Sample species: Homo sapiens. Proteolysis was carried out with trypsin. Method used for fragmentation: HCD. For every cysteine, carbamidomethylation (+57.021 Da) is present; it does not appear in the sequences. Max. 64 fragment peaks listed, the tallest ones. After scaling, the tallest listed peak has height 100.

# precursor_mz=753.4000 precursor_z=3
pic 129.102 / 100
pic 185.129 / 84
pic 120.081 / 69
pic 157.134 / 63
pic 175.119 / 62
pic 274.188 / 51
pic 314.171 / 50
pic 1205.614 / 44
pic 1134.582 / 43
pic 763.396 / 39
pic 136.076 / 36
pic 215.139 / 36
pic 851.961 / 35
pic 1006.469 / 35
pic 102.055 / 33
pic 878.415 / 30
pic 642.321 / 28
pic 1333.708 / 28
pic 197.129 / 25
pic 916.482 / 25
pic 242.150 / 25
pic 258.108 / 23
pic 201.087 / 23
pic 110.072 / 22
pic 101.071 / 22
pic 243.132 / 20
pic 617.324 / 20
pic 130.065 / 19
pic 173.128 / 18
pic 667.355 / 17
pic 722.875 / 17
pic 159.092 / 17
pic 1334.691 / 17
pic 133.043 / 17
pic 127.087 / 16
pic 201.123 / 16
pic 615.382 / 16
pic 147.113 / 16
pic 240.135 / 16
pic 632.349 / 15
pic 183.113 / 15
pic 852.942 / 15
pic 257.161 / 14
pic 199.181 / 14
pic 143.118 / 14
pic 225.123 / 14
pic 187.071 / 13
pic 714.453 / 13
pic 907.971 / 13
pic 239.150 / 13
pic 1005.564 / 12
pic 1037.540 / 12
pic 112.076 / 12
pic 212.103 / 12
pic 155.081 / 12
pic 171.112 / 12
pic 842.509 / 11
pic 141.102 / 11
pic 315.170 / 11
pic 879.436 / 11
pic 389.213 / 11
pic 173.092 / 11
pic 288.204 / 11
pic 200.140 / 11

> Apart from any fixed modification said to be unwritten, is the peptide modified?
No modification to report.

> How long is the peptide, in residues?
Peptide length = 20 residues.

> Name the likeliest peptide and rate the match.
LAELEGALQKAKQDMACLIR
Confidence: 99%
Alternative assignments: nothing close

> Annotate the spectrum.
185.129 is b2 | 157.134 is a2 | 175.119 is y1 | 314.171 is b3 | 1205.614 is y10 | 1134.582 is y9 | 763.396 is y6 | 851.961 is y15++ | 102.055 is immonium E | 878.415 is y7 | 1333.708 is y11 | 916.482 is y16++ | 242.150 is int GAL | 258.108 is int EGA | 101.071 is immonium Q | 667.355 is y11++ | 722.875 is y12-NH3++ | 133.043 is immonium C(cam) | 632.349 is y5 | 907.971 is y16-NH3++ | 1037.540 is y18++ | 288.204 is y2

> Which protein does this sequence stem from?
Keratin, type II cuticular Hb3 (KRT83, P78385), residues 373 to 392 (not unique: other genes encoding it, 3).

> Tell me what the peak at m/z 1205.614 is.
The ion at m/z 1205.614 is y10, corresponding to the last 10 residues (AKQDMACLIR), charge 1+.